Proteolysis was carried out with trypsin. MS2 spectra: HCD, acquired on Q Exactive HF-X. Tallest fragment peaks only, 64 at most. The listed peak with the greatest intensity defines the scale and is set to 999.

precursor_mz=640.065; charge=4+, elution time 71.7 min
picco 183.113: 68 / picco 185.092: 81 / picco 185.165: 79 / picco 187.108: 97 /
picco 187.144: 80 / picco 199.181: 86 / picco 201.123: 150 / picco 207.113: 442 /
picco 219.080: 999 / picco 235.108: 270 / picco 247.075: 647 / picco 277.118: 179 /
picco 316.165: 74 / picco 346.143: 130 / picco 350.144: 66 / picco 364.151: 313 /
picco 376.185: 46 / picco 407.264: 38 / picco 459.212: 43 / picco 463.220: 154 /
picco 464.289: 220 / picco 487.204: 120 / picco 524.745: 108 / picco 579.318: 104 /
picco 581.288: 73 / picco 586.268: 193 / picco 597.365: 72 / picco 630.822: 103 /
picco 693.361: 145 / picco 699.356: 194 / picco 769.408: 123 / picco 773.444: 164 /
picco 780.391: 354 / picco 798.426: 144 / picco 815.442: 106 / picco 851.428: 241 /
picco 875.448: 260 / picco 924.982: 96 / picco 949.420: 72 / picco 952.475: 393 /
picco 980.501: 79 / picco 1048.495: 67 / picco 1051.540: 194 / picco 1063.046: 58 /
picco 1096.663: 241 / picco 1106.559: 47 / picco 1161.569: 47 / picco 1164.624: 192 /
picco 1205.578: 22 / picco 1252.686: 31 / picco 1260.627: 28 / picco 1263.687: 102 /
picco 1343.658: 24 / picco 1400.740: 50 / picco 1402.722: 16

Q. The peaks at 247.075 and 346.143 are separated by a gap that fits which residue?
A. Observed difference: 99.068. Matching residue: valine (V). Residue mass: 99.068.

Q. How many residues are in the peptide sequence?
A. 23 amino acid residues.

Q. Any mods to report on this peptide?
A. No, none.

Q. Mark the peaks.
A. 219.080 a2; 247.075 b2; 207.113 int(SF-CO); 952.475 y9; 780.391 y7; 364.151 int(SFE); 235.108 int(SF); 875.448 y16²⁺; 851.428 y8; 464.289 y4; 699.356 int(PDHHVL); 1051.540 y10; 1164.624 y11; 277.118 int(FE); 463.220 int(VSFE); 201.123 int(VT); 693.361 y6; 346.143 b3; 769.408 y14²⁺; 487.204 int(PDHH); 579.318 y5; 1263.687 y12; 187.108 int(VS); 924.982 y17²⁺; 980.501 y18-H2O²⁺; 183.113 int(VT-H2O); 350.144 int(PDH); 1063.046 y19²⁺; 1400.740 y13; 1106.559 y20²⁺; 376.185 int(FEV); 407.264 y3

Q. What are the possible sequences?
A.
* DMVSFEVPDHHVLVTASNDGFIK, probability 99%

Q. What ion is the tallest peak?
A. m/z 219.080 corresponds to a2, i.e. the first 2 residues (DM), charge 1+, minus CO.

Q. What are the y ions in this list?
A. y3, y4, y5, y6, y7, y8, y9, y10, y11, y12, y13, y14, y16, y17, y19 and y20.